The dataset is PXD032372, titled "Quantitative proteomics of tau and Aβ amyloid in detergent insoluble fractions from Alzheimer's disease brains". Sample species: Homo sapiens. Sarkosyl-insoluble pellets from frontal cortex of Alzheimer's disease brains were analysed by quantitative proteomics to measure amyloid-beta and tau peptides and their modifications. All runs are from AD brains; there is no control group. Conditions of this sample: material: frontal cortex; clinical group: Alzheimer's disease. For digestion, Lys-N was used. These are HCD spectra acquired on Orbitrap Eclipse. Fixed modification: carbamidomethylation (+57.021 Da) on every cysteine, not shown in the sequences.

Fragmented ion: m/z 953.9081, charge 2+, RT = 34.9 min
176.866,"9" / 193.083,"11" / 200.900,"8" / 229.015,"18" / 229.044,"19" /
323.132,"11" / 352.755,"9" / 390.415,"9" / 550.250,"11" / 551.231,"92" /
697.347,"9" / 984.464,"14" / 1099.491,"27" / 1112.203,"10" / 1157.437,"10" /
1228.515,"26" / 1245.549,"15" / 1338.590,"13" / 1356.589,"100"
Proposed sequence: KAGEPDGESLDEQPSSSSS
Probability: 90%
Modified residues: none
Formula: C75H119N21O37
Precursor error: -3.1 ppm
Bonds covered: 4 of 18
Protein match: Cdc42 effector protein 4 (CDC42EP4, Q9H3Q1)
Ions assigned:
193.083: y2
550.250: b11²⁺
551.231: y6
984.464: b10
1099.491: b11
1338.590: b13-H2O
1356.589: b13